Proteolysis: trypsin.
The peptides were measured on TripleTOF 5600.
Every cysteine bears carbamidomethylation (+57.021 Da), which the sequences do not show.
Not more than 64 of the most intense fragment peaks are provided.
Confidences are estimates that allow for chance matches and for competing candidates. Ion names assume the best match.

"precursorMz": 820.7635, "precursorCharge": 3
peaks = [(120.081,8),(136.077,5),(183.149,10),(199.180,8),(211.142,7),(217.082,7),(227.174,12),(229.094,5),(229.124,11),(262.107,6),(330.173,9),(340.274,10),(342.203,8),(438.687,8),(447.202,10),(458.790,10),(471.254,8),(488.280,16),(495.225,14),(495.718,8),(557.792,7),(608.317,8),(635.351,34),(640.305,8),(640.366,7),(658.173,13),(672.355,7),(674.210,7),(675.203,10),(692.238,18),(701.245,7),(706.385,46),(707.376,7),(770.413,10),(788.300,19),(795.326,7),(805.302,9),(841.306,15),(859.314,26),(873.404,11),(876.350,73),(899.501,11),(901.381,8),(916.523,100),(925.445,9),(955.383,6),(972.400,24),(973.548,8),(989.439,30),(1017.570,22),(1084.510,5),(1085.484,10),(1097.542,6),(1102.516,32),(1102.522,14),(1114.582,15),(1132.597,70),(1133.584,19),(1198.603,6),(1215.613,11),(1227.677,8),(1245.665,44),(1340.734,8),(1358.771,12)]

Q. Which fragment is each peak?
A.
mz,ion
488.28,y4
635.35,y5
706.39,y6
916.52,y8
1017.57,y9
1132.60,y10
1245.67,y11
1358.77,y12
692.24,b6
805.30,b7
876.35,b8
989.44,b9
1102.52,b10
1215.61,b11
471.25,y4-17
899.50,y8-17
1114.58,y10-18
557.79,y10-18^2
1227.68,y11-18
1340.73,y12-18
674.21,b6-18
675.20,b6-17
788.30,b7-17
859.31,b8-17
972.40,b9-17
1084.51,b10-18
1085.48,b10-17
183.15,internal PI-28
199.18,internal LL-28
211.14,internal PI
217.08,internal DT
227.17,internal LL
229.09,internal NN
342.20,internal LLD
120.08,imm(F)

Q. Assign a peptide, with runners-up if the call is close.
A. SNM(+15.99)NNDIALLLLDTPIAFNNLK, probability 99%

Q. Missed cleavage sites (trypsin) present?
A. Zero missed sites.

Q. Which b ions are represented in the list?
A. b6, b7, b8, b9, b10 and b11.